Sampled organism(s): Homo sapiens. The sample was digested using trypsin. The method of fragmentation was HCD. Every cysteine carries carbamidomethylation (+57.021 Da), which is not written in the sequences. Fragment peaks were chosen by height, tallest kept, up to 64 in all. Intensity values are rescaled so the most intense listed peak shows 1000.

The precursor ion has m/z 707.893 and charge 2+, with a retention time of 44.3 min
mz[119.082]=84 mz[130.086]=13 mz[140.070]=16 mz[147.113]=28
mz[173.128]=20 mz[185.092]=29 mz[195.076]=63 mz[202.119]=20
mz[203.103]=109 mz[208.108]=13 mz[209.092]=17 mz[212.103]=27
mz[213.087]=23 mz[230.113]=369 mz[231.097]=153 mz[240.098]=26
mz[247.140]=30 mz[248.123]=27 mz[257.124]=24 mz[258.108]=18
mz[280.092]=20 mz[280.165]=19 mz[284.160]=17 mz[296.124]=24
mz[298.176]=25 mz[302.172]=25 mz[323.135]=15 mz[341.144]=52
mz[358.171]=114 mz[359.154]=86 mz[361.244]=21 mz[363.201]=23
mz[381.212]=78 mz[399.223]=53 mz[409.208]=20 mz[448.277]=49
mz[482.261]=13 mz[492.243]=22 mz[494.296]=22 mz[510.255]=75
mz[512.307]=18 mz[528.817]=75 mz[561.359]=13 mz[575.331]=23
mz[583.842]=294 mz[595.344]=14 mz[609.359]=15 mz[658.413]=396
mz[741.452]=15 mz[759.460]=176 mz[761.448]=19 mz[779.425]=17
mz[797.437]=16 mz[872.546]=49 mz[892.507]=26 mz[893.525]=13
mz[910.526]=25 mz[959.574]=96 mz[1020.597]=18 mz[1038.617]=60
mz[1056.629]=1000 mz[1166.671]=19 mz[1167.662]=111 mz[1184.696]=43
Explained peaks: 147.11 -> y1 | 361.24 -> y3 | 448.28 -> y4 | 561.36 -> y5 | 658.41 -> y6 | 759.46 -> y7 | 872.55 -> y8 | 959.57 -> y9 | 1056.63 -> y10 | 528.82 -> y10++ | 1184.70 -> y11 | 231.10 -> b2 | 359.15 -> b3 | 130.09 -> y1-NH3 | 741.45 -> y7-H2O | 1038.62 -> y10-H2O | 1166.67 -> y11-H2O | 1167.66 -> y11-NH3 | 583.84 -> y11-H2O++ | 213.09 -> b2-H2O | 341.14 -> b3-H2O | 203.10 -> a2 | 185.09 -> internal PS | 230.11 -> internal Q(deam)Q-CO | 258.11 -> internal Q(deam)Q | 280.17 -> internal PSL-H2O | 284.16 -> internal SLT-H2O | 298.18 -> internal PSL | 302.17 -> internal SLT | 399.22 -> internal PSLT | 512.31 -> internal PLSTI | 609.36 -> internal PSLTPL
Call: TQ(deam)QPSLTPLSTIK
Match confidence: probable
Modifications: deamidation on Q2; Calculated monoisotopic mass: 1413.7715 Da; Protein: Early growth response protein 1 (EGR1, P18146); Protein positions: 281-293; Species: Homo sapiens; Measured neutral mass: 1413.771 Da; Order not fixed by the main ion series: T1-Q2, T11-I12